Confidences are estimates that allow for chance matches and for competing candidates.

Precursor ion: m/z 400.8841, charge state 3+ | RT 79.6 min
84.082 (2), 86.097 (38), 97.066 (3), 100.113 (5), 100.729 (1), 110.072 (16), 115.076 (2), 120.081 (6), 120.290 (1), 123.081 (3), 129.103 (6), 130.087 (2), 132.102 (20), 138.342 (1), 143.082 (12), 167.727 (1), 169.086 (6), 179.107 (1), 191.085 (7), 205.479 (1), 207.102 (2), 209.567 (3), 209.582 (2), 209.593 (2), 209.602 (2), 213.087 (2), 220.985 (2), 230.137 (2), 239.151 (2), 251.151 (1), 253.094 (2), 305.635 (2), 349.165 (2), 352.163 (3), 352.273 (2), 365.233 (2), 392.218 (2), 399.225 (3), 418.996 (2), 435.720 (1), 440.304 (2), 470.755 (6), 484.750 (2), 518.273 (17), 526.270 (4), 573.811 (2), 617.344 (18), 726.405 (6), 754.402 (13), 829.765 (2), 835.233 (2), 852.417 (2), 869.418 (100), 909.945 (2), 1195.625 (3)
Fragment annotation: {"132.102": "y_1", "518.273": "b_4", "617.344": "b_5", "754.402": "b_6", "869.418": "b_7", "484.750": "b_8²⁺", "239.151": "b_2-NH3", "526.270": "b_9-H2O²⁺", "726.405": "a_6", "253.094": "int HD", "352.163": "int DVH", "86.097": "immonium L/I", "110.072": "immonium H", "120.081": "immonium F"}
Potential peptides: {"VRFDVHDVTL": "99%"}
PTMs: none
Protein match: Elongation factor 2 (EEF2, P13639)
Position in protein: 700-709
Measured neutral mass: 1199.630 Da
Stretches of unproven order: V1-D4

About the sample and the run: Species of origin: Homo sapiens. Conditions of this sample: material: ovarian tumor tissue; clinical group: high-grade serous ovarian carcinoma; extract: MHC class I immunoprecipitated peptides (W6/32). A protease was not used on the sample before the peptides were measured. Instrument: Q Exactive HF.